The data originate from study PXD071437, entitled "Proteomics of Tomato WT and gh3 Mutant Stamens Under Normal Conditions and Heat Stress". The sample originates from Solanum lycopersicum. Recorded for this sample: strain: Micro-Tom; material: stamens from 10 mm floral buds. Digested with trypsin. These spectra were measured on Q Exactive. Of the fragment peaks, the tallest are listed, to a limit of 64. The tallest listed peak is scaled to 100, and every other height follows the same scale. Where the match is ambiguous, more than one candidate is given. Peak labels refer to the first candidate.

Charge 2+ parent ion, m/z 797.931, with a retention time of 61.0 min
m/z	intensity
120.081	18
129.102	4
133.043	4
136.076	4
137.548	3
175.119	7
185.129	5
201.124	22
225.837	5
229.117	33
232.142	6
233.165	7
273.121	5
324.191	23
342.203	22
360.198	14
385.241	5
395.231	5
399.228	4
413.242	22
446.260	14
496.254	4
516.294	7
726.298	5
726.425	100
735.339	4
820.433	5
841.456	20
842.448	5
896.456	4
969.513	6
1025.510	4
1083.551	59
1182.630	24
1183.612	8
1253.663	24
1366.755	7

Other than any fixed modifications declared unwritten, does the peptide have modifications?
No reportable modification.

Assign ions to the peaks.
[(175.119, "y1"), (185.129, "int. IA"), (201.124, "a2"), (229.117, "b2"), (232.142, "y2"), (324.191, "b3-18"), (342.203, "b3"), (360.198, "y3"), (395.231, "b4-18"), (413.242, "b4"), (516.294, "y5"), (726.425, "y7"), (841.456, "y8"), (969.513, "y9"), (1083.551, "y10"), (1182.630, "y11"), (1253.663, "y12"), (1366.755, "y13")]

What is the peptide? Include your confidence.
EVIAVNQDPLGVQGR, almost certain, 99%